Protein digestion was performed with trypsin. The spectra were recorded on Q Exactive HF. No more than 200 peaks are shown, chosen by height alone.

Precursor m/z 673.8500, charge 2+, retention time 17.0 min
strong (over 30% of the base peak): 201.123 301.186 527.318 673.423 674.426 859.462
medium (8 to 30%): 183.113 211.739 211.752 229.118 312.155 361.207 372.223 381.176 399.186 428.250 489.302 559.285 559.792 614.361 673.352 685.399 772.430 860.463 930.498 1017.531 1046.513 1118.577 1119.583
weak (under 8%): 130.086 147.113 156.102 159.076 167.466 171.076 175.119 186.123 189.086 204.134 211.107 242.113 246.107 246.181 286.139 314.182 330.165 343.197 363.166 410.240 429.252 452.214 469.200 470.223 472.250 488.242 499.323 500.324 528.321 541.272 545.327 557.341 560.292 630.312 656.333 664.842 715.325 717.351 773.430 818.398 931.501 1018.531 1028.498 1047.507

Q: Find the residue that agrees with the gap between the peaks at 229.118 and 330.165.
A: The gap is 101.047, which matches threonine (T), residue mass 101.048.

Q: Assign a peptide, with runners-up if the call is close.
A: EVTSASSAGGKAPGK
Posterior probability: 99%
Alternatives: nothing close

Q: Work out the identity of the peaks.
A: 130.086 y1-17 | 147.113 y1 | 159.076 SA internal | 171.076 TS-18 internal | 186.123 y2-18 | 189.086 TS internal | 201.123 a2 | 204.134 y2 | 211.107 b2-18 | 229.118 b2 | 246.107 SAS internal | 301.186 y3 | 312.155 b3-18 | 314.182 AGGK internal | 330.165 b3 | 372.223 y4 | 399.186 b4-18 | 470.223 b5-18 | 557.341 y6 | 614.361 y7 | 664.842 prec-18(2+) | 685.399 y8 | 715.325 b8-18 | 772.430 y9 | 773.430 y9 13C | 859.462 y10 | 860.463 y10 13C | 930.498 y11 | 931.501 y11 13C | 1017.531 y12 | 1018.531 y12 13C | 1028.498 b12-18 | 1046.513 b12 | 1118.577 y13 | 1119.583 y13 13C